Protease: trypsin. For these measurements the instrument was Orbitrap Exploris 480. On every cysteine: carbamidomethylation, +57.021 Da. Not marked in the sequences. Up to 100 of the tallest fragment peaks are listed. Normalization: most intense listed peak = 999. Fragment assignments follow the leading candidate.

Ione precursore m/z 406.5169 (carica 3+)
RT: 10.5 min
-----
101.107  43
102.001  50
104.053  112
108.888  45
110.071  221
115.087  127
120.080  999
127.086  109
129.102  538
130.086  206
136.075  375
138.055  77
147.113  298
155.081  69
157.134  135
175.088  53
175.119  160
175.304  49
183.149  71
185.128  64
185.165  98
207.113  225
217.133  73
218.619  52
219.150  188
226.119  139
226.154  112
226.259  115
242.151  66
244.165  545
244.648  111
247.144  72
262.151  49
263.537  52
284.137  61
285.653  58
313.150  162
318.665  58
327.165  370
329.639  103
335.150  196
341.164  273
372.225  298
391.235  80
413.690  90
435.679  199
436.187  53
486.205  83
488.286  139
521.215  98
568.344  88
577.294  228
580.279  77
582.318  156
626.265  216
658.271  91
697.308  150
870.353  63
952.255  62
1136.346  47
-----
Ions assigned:
H immonium 110.071
F immonium 120.080
y1 175.119
a2 219.150
b2 247.144
y5^2+ 329.639
y2 335.150
y7^2+ 435.679
y8^2+ 486.205
y4 521.215
y5 658.271
y7 870.353
Peptide matches:
  FVTPDHADCR, 99%
PTMs: only the fixed ones; Chemical formula: C51H76N16O17S; Theoretical neutral mass: 1216.5295 Da; Mass error: -0.5 ppm; Backbone bonds with an ion: 6 of 9; Measured neutral mass: 1216.529 Da